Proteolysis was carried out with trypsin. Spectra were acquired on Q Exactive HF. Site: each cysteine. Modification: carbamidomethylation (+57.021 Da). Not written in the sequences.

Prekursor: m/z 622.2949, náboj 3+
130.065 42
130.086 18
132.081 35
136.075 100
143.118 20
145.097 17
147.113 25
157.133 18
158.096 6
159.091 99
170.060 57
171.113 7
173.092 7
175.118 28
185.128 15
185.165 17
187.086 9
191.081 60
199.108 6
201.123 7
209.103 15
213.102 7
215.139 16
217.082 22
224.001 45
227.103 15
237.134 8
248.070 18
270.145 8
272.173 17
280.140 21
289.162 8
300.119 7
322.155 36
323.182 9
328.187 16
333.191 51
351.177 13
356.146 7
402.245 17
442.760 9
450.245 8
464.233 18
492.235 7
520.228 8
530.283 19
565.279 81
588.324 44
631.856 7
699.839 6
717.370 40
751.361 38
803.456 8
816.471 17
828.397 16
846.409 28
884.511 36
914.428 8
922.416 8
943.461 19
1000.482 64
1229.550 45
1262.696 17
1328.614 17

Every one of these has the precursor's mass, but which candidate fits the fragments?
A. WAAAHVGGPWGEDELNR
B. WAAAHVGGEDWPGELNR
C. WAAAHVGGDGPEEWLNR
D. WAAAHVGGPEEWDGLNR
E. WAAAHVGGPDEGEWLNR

WAAAHVGGDGPEEWLNR, choice C. Matches among the b and y ions: 5 for A, 5 for B, 11 for C, 5 for D and 7 for E.

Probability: 99%
Ions assigned: 159.091 = imm. W; 175.118 = y1; 280.140 = internal AAH; 289.162 = y2; 351.177 = internal AAAH; 356.146 = internal PEE; 402.245 = y3; 492.235 = y8-NH3^2; 588.324 = y4; 717.370 = y5; 828.397 = y6-H2O; 846.409 = y6; 922.416 = b10; 943.461 = y7; 1000.482 = y8; 1229.550 = y11; 1328.614 = y12